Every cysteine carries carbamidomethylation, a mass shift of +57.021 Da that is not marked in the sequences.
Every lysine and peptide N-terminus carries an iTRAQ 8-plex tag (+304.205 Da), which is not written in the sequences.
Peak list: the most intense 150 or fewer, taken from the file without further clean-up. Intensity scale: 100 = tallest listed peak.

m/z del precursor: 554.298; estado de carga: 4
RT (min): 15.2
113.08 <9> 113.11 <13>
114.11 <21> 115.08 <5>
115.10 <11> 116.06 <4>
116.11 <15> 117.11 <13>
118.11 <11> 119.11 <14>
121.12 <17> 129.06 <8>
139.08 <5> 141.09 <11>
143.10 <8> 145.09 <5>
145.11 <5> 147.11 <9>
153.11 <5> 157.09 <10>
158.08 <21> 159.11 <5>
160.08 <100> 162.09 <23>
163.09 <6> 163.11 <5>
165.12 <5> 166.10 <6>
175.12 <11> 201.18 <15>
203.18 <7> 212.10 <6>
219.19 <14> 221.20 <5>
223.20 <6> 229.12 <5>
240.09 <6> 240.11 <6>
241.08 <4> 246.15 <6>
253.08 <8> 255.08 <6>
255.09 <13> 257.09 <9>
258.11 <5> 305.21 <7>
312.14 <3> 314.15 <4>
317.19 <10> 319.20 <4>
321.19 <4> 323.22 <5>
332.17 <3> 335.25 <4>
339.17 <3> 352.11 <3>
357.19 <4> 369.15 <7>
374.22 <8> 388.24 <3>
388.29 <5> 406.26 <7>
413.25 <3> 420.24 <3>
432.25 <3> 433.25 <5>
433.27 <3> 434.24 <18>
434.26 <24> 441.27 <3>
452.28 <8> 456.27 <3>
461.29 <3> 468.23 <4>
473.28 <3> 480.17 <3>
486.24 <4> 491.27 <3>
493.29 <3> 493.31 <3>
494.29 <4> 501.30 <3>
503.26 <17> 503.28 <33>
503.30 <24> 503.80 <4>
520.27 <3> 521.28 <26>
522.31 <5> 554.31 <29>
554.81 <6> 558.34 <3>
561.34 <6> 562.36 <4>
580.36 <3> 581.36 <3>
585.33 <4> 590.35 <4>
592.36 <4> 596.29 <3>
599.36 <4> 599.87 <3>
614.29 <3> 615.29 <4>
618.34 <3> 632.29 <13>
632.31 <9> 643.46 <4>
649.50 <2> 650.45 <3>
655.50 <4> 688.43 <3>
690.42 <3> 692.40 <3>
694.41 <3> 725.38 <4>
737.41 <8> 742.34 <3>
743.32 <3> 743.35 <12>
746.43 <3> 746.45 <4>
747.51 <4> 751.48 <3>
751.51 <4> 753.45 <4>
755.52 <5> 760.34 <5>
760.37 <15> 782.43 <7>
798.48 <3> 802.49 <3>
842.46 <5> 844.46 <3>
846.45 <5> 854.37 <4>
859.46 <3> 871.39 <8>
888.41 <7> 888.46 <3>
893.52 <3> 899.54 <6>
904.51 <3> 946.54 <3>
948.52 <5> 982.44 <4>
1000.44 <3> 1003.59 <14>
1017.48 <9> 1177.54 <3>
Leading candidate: ESPFKEQQEEQAR
Assignment confidence: 99%
Also possible: -
Mods: only the fixed ones
Formula: C81[13C]14H152N26[15N]2O32
Calculated monoisotopic mass: 2213.1538 Da
Backbone bonds with an ion: 12 of 12
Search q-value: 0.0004
Species: Mus musculus
Measured neutral mass: 2213.163 Da
Order not shown by the fragments: none
Assigned peaks:
ion	m/z
b2-H2O	503.28
b2	521.28
b1	434.26
reporter	114.11
reporter	121.12
y4	503.26
y6	760.37
reporter	116.11
reporter	119.11
reporter	113.11
reporter	117.11
y5	632.29
reporter	118.11
y1	175.12
reporter	115.10
y8	1017.48
y7-NH3	871.39
y3	374.22
a1	406.26
y7	888.41
y2	246.15
y9 2+	725.38
a3	590.35
b5 2+	599.36
y3-NH3	357.19
y6-H2O	742.34
y8-NH3	1000.44
a2	493.29
y5-H2O	614.29
b3	618.34
y6-NH3	743.32

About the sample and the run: The sample was prepared from Mus musculus. Sample details: material: cultured fibroblast cells; time: 24 h treatment; medium: DMEM with 10% fetal bovine serum; mixed in run: normal NIH-3T3 and Ras-transformed NIH-3T3 cells treated with vehicle (DMSO), geldanamycin, PU-H71 or pochoxime A. The proteins had been digested by trypsin. The peptides were measured on TripleTOF 5600.